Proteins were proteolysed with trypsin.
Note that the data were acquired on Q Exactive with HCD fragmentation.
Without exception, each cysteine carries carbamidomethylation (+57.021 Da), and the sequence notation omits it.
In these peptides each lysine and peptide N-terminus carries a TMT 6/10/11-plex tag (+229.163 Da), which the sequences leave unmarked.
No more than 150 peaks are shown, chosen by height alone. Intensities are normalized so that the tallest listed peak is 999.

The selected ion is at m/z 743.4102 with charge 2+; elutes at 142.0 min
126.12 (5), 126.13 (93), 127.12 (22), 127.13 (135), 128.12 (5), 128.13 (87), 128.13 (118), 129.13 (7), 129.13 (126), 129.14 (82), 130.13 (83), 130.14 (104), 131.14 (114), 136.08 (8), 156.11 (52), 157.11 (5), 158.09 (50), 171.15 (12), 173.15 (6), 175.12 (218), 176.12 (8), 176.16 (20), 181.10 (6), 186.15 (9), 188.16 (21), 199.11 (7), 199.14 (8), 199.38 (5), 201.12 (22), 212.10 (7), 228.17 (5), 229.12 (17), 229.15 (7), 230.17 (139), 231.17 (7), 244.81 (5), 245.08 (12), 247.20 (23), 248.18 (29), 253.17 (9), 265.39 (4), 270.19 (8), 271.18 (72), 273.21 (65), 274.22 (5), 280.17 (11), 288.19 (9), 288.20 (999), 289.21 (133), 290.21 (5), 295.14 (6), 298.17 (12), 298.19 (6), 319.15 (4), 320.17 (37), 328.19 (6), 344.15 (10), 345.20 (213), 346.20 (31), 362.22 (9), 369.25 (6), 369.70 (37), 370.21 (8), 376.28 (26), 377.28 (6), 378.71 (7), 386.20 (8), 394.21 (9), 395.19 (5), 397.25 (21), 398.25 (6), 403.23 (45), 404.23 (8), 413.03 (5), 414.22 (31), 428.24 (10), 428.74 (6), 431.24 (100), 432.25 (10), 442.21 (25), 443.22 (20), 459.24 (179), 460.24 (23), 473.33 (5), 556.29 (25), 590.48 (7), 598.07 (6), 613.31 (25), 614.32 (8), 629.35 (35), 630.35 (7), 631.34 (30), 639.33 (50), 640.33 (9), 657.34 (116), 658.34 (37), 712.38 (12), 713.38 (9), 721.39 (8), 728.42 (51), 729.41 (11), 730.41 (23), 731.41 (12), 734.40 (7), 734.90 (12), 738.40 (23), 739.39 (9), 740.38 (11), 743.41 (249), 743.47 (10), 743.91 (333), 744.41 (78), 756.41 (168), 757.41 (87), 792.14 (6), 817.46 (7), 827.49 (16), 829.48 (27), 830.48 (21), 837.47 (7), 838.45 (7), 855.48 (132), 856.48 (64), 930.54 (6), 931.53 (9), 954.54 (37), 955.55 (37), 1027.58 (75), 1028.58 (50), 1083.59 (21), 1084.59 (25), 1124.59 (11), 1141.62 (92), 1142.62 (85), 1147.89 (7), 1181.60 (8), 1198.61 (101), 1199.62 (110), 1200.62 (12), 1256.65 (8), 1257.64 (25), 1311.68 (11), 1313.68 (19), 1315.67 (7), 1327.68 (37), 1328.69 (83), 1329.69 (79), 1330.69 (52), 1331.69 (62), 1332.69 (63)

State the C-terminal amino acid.
R (arginine).

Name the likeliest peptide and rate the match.
DNPTVVVEDLR [99%]

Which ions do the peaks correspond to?
175.12: y1; 288.20: y2; 403.23: y3; 631.34: y5; 730.41: y6; 829.48: y7; 1027.58: y9; 1141.62: y10; 345.20: b1; 459.24: b2; 556.29: b3; 657.34: b4; 756.41: b5; 855.48: b6; 954.54: b7; 1083.59: b8; 1198.61: b9; 157.11: y1-H2O; 158.09: y1-NH3; 270.19: y2-H2O; 271.18: y2-NH3; 386.20: y3-NH3; 1124.59: y10-NH3; 442.21: b2-NH3; 639.33: b4-H2O; 738.40: b5-H2O; 837.47: b6-H2O; 838.45: b6-NH3; 431.24: a2; 629.35: a4; 728.42: a5; 827.49: a6; 734.40: prec-H2O++; 734.90: prec-NH3++; 743.41: prec++; 171.15: internal VV-CO; 181.10: internal PT-H2O; 199.11: internal PT; 199.14: internal VV; 201.12: internal TV; 212.10: internal NP; 229.12: internal VE; 245.08: internal ED; 280.17: internal PTV-H2O; 298.17: internal PTV; 328.19: internal VVE; 344.15: internal VED; 397.25: internal PTVV; 443.22: internal VVED; 230.17: tag ion; 126.12: tag reporter; 126.13: tag reporter; 127.12: tag reporter; 127.13: tag reporter; 128.12: tag reporter; 128.13: tag reporter; 128.13: tag reporter; 129.13: tag reporter; 129.13: tag reporter; 129.14: tag reporter; 130.13: tag reporter; 130.14: tag reporter; 131.14: tag reporter; 176.12: y1 M+1; 231.17: tag ion M+1; 289.21: y2 M+1; 290.21: y2 M+2; 346.20: b1 M+1; 398.25: internal PTVV M+1; 404.23: y3 M+1; 432.25: a2 M+1; 460.24: b2 M+1; 630.35: a4 M+1; 640.33: b4-H2O M+1; 658.34: b4 M+1; 729.41: a5 M+1; 731.41: y6 M+1; 743.91: prec++ M+1; 744.41: prec++ M+2; 757.41: b5 M+1; 830.48: y7 M+1; 856.48: b6 M+1; 955.55: b7 M+1; 1028.58: y9 M+1; 1084.59: b8 M+1; 1142.62: y10 M+1; 1199.62: b9 M+1; 1200.62: b9 M+2

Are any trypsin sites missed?
None were missed.

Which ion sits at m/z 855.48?
m/z 855.48, ion b6, the first 6 residues (DNPTVV), charge 1+.

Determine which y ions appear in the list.
y1, y2, y3, y5, y6, y7, y9 and y10.